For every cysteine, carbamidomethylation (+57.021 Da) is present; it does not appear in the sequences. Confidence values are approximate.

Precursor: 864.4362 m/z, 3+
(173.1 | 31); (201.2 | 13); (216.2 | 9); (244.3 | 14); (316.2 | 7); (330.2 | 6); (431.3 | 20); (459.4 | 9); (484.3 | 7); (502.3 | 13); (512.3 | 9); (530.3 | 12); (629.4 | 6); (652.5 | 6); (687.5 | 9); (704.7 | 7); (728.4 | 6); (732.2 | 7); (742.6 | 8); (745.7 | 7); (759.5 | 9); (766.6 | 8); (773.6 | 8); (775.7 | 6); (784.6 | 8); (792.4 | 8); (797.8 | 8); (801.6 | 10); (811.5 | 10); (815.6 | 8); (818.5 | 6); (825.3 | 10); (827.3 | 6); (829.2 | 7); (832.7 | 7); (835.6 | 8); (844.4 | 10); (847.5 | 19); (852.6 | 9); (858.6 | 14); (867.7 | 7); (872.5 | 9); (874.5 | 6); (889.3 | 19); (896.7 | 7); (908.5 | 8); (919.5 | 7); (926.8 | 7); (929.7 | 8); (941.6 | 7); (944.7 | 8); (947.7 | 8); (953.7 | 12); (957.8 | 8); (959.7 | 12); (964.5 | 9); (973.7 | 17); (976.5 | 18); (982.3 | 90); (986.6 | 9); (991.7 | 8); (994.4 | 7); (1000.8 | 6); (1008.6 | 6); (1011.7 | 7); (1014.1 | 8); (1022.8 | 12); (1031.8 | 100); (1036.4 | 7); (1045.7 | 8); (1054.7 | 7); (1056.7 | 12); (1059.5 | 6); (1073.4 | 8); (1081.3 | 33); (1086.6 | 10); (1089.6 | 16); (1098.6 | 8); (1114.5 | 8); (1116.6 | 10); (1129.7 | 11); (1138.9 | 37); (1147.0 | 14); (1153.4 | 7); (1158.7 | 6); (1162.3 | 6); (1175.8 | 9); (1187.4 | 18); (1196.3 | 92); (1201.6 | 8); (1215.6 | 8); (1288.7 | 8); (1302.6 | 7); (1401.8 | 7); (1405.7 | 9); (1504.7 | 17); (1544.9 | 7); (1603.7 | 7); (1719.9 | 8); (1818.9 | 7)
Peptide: SLDDVVGEERSTLTLECEVSKPK
Est. probability: 0.99
Lower-ranked matches: none
PTMs: only the fixed ones | Calculated mass: 2590.2796 Da | Precursor error: +2.8 ppm | Matched intensity: 55% | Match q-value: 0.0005 | Protein: Obscurin isoform X1 (OBSCN, A0ABM5GMK9) | Precursor neutral mass: 2590.287 Da
Peaks accounted for:
173.1  a2
201.2  b2
216.2  b4^2+
244.3  y2
316.2  b3
431.3  b4
459.4  y4
502.3  a5
512.3  b5-H2O
530.3  b5
629.4  b6
652.5  y11^2+
687.5  y6
759.5  y20^3+
797.8  y21^3+
815.6  y14-H2O^2+ or b8
847.5  y7
858.6  precursor-H2O^3+
889.3  y15^2+
944.7  y16-H2O^2+ or b17-NH3^2+
953.7  y16^2+
976.5  y8
982.3  y17^2+
1008.6  b18-H2O^2+
1022.8  y18-H2O^2+
1031.8  y18^2+
1081.3  y19^2+
1089.6  y9
1129.7  y20-H2O^2+
1138.9  y20^2+
1196.3  y21^2+
1288.7  b12
1401.8  b13

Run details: The sample comes from Pogona vitticeps. The digest was prepared with trypsin. Acquisition was done on Orbitrap Fusion Lumos. Expect fragment mass errors of up to 0.5 m/z.